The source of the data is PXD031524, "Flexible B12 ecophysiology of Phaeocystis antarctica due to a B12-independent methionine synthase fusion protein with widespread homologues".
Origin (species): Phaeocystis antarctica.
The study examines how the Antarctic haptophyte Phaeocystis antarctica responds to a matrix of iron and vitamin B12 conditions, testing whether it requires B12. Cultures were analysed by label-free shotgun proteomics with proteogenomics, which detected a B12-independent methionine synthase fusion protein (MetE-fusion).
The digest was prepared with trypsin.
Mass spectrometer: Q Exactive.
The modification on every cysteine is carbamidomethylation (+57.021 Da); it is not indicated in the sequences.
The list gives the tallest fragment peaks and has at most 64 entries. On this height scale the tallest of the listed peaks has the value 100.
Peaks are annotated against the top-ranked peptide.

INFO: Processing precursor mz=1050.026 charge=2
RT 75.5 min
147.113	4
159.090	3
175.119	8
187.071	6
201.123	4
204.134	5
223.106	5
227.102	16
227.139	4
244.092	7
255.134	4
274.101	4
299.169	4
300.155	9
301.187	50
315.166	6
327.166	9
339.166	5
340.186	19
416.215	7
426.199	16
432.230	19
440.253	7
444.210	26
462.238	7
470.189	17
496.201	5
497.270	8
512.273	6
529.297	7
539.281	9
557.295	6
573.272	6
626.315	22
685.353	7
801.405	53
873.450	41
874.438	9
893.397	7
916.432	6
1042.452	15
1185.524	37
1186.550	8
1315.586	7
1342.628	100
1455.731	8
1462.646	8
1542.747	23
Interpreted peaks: 147.113 (y1), 187.071 (int GE), 201.123 (int IS), 204.134 (y2), 227.102 (int PE), 244.092 (int EN), 300.155 (int LGE), 301.187 (y3), 315.166 (b4), 340.186 (int LPE), 416.215 (a5), 426.199 (b5-H2O), 432.230 (y4), 444.210 (b5), 470.189 (int PENE), 529.297 (a6), 539.281 (b6-H2O), 557.295 (b6), 573.272 (int PGSSIM), 626.315 (b7-H2O), 873.450 (y9), 1342.628 (y13), 1542.747 (y15)
Candidates:
1. SGLGEISLPENEPGSSIMPGK, 0.99
Molecular formula: C89H147N23O33S
Intensity explained: 63%
Species: Phaeocystis antarctica